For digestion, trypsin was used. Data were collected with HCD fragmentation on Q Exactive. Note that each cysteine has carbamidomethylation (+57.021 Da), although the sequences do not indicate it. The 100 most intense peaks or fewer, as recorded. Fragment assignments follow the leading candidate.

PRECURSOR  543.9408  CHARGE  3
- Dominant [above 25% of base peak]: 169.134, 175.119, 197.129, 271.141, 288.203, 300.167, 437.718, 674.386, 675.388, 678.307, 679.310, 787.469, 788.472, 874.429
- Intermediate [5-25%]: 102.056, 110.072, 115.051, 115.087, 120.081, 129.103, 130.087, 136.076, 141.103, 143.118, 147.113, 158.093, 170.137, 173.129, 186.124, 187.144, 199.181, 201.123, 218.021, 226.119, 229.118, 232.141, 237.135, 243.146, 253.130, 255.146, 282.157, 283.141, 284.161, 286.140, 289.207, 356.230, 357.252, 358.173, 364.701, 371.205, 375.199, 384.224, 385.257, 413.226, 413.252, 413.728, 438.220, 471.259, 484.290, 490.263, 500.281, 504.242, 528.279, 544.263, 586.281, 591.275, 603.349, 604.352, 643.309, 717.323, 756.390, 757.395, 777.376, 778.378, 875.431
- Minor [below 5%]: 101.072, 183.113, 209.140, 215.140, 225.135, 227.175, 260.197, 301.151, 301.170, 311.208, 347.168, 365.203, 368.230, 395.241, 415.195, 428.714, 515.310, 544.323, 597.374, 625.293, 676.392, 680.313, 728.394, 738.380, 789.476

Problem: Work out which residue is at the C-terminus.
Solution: Arginine, R.

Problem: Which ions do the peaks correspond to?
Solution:
y6 678.31
y1 175.12
y6 13C 679.31
y8 874.43
y8++ 437.72
y7 777.38
b6 756.39
y3 375.20
y5 591.28
y8 13C 875.43
y8++ 13C 438.22
y4 504.24
int K(+114.04)DGI 528.28
y7 13C 778.38
a2 201.12
y3-NH3 358.17
b6 13C 757.40
b2 229.12
b5 643.31
b3 471.26
int PVS 284.16
E immonium 102.06
b4 586.28
int DGI 286.14
y1-NH3 158.09
y8-H2O++ 428.71
b5-H2O 625.29
b6-H2O 738.38
a6 728.39
int K(+114.04)DG 415.20
y6 13C2 680.31

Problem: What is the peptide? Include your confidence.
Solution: LDK(+114.04)DGIPVSSEAER (99%)